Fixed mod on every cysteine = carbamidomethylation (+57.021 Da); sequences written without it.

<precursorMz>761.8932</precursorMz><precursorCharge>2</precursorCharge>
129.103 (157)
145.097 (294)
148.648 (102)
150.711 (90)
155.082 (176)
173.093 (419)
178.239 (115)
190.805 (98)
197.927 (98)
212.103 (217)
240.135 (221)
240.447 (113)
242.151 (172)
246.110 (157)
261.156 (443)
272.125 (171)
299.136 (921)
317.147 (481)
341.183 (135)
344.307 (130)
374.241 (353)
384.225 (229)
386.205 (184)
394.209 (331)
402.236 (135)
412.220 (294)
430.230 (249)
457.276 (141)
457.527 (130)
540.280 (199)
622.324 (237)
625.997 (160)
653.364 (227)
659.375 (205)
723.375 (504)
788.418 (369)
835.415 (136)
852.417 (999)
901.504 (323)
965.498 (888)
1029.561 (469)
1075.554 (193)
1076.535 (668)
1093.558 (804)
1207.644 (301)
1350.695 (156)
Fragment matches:
- 261.156: y2
- 374.241: y3
- 622.324: y5
- 723.375: y6
- 852.417: y7
- 965.498: y8
- 1093.558: y9
- 1350.695: y12
- 173.093: b2
- 317.147: b4
- 430.230: b5
- 129.103: y1-H2O
- 457.276: y4-CH4SO
- 659.375: y6-CH4SO
- 788.418: y7-CH4SO
- 901.504: y8-CH4SO
- 1029.561: y9-CH4SO
- 1075.554: y9-H2O
- 1076.535: y9-NH3
- 155.082: b2-H2O
- 212.103: b3-H2O
- 299.136: b4-H2O
- 412.220: b5-H2O
- 540.280: b6-H2O
- 653.364: b7-H2O
- 145.097: a2
- 402.236: a5
- 242.151: IQ internal
- 246.110: TGS internal
- 386.205: GSIQ internal
Ranking:
  ATGSIQIETTM(ox)INK, secure
PTMs: oxidation on M11; Elemental formula: C63H111N17O24S; Calculated monoisotopic mass: 1521.7709 Da; Intensity explained: 81%; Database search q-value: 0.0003; Source protein: Kinesin, putative (PBANKA_1458800, A0A509AVN2); Location: 396-409

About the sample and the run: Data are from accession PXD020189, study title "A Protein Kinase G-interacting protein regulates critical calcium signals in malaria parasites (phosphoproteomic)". Biological source: Plasmodium berghei ANKA. Sample details: strain: ANKA. The protein sample was treated with trypsin for digestion. MS instrument: Orbitrap Fusion Lumos.